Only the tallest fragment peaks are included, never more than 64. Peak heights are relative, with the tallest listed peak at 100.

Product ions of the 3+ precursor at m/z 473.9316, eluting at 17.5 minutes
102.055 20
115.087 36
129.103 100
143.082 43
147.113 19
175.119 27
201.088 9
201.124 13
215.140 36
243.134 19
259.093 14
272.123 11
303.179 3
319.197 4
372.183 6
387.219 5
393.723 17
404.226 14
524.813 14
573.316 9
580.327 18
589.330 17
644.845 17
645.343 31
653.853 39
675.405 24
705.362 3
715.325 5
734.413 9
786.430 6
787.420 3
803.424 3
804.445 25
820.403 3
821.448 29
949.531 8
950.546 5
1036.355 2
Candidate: IEEVKSTTKTQR [very high, 99%]
Elemental formula: C59H106N18O22; Precursor error: +0.0 ppm; Intensity explained: 46%; Bond coverage: 9 of 11; Protein match: RuvB-like 1 (Ruvbl1, P60122); Species: Mus musculus; Stretches of unproven order: V4-K5, T8-K9
Annotation: 175.119: y1+; 303.179: y2+; 404.226: y3+; 734.413: y6+; 821.448: y7+; 524.813: y9++; 589.330: y10++; 653.853: y11++; 243.134: b2+; 787.420: b7+; 580.327: y10-H2O++; 644.845: y11-H2O++; 645.343: y11-NH3++; 215.140: a2+; 259.093: internal EE; 102.055: immonium E

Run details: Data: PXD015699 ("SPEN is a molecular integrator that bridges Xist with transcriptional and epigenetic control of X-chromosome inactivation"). The sample comes from Mus musculus. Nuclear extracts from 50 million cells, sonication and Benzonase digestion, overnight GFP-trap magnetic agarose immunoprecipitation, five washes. The sample: material: nuclear extract; extract: GFP-trap immunoprecipitate. The peptides result from digestion with trypsin. Instrument = Q Exactive HF-X; fragmentation = HCD.